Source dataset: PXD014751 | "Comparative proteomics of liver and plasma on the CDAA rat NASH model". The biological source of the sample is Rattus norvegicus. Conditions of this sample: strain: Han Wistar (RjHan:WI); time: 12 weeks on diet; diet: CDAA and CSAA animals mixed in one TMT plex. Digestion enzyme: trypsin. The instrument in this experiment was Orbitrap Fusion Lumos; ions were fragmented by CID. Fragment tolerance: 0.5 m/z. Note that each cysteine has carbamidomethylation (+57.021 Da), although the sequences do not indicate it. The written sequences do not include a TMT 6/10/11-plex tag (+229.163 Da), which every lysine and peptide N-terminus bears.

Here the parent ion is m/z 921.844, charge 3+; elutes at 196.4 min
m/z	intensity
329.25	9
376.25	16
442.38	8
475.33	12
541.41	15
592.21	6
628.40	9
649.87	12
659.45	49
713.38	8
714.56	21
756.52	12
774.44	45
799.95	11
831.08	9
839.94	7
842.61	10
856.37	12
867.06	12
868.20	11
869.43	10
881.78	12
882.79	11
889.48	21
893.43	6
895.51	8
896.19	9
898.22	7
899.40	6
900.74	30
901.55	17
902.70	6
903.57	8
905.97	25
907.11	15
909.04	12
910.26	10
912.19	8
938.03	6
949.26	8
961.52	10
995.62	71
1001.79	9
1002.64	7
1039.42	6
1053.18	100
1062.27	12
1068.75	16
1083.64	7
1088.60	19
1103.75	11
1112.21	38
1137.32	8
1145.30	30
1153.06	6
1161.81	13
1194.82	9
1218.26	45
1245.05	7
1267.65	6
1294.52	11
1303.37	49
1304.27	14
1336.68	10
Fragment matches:
  376.25 y1 +K
  475.33 y2 +V
  659.45 y4 +AL
  774.44 y5 +D
  889.48 y6 +D
  1336.68 y10
  961.52 y16++
  1068.75 y18++ +LT
  1112.21 y19++ +S
  1161.81 y20++ +V
  1218.26 y21++ +L
  329.25 b1 +V
  442.38 b2 +L
  541.41 b3 +V
  628.40 b4 +S
  842.61 b6 +LT
  649.87 b11++
  714.56 b12++ +E
  799.95 b14++ +GN
  881.78 b15++ +Y
  938.03 b16++ +L
  995.62 b17++ +D
  1053.18 b18++ +D
  1088.60 b19++ +A
  1145.30 b20++ +L
  1194.82 b21++ +V
  895.51 b7-H2O
Assignment: VLVSLTAGGRDEGNYLDDALVK, probability 0.99
Share of listed intensity explained: 60%; Bond coverage: 15 of 21; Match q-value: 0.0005; Measured neutral mass: 2762.510 Da; Residues the ladder does not order: L5-T6, A7-D11, G13-N14